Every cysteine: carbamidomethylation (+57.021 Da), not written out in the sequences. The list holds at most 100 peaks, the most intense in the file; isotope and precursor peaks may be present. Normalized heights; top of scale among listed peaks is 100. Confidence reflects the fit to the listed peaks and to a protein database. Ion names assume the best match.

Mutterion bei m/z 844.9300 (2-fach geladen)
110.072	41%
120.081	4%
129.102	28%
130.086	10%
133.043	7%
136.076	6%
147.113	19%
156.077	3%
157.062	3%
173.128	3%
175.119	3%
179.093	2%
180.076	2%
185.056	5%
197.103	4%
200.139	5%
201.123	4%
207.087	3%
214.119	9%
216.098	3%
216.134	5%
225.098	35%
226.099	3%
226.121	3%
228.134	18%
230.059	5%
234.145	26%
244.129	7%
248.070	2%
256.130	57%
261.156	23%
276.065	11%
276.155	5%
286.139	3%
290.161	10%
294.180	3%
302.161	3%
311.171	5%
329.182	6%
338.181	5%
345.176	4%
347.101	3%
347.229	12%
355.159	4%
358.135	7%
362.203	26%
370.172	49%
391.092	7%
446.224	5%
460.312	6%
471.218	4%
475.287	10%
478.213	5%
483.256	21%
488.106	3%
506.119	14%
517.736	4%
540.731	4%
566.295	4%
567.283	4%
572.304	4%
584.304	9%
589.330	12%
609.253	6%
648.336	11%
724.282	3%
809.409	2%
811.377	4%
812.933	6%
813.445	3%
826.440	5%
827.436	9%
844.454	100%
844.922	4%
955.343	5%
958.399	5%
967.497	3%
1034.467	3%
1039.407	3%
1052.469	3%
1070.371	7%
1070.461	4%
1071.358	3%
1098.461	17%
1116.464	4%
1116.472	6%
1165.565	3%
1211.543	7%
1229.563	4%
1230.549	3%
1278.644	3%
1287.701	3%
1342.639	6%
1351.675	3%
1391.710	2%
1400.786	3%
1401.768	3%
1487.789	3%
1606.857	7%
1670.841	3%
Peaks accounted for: 147.11 is y1 +K, 234.15 is y2 +S, 347.23 is y3 +L, 460.31 is y4 +L, 225.10 is b2 +HS, 338.18 is b3 +L, 958.40 is b11, 1116.47 is b13 +GT, 1229.56 is b14 +L, 1342.64 is b15 +L, 129.10 is y1-18, 130.09 is y1-17, 216.13 is y2-18, 207.09 is b2-18, 1052.47 is b13-64, 1098.46 is b13-18, 1165.57 is b14-64, 1211.54 is b14-18, 1278.64 is b15-64, 197.10 is a2, 812.93 is parent-64(2+), 216.10 is internal-GGT, 228.13 is internal-LGG, 110.07 is Imm-H, 226.10 is b2+i
Candidate: HSLGGGTGSGM[+15.9949]GTLLLSK - 0.45 or HSLGGGTGSGM[+15.9949]GTLLISK - 0.45

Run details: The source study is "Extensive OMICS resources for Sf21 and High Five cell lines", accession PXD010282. The study covers Spodoptera frugiperda and Trichoplusia ni. Experimental condition: strain: Sf21; material: cells; extract: tryptic peptides, high pH reversed-phase prefractionated; method: MaxQuant Andromeda peak list, HCD FTMS. The enzyme used for digestion was trypsin. Multiply charged fragments may be listed at their singly charged m/z, since the data were charge-deconvoluted.